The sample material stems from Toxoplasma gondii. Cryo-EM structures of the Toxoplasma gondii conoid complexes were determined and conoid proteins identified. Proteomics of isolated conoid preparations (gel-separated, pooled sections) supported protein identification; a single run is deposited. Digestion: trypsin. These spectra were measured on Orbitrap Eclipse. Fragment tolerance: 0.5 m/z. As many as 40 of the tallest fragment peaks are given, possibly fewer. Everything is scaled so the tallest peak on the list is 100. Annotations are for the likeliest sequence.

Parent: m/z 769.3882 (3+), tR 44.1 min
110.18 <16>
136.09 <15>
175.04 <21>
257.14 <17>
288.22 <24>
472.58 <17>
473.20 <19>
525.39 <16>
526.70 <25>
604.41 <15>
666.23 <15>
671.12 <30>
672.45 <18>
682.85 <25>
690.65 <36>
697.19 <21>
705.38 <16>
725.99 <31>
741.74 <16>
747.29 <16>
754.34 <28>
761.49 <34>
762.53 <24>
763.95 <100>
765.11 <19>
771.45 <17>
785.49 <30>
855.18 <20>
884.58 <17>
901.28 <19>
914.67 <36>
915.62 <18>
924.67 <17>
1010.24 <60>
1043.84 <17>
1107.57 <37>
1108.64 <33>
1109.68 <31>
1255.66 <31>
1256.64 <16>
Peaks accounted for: 175.04 = y(1) +R, 288.22 = y(2) +L, 785.49 = y(7), 914.67 = y(8) +E, 690.65 = y(12)^2, 754.34 = y(13)^2 +Q, 671.12 = b(6), 1255.66 = b(11), 697.19 = b(12)^2 +H, 761.49 = b(13)^2 +E, 1010.24 = b(18)^2, 525.39 = b(5)-H2O, 771.45 = a(7), 110.18 = imm(H), 915.62 = y(8) 13C, 1256.64 = b(11) 13C
Best candidate: RDAEAQQQQAEHEALIAELR
Probability correct: 99%
Competing matches: none found
Mods: none; Theoretical neutral mass: 2305.1411 Da; Error: +0.7 ppm; Intensity explained: 43%; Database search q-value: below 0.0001; Neutral mass: 2305.143 Da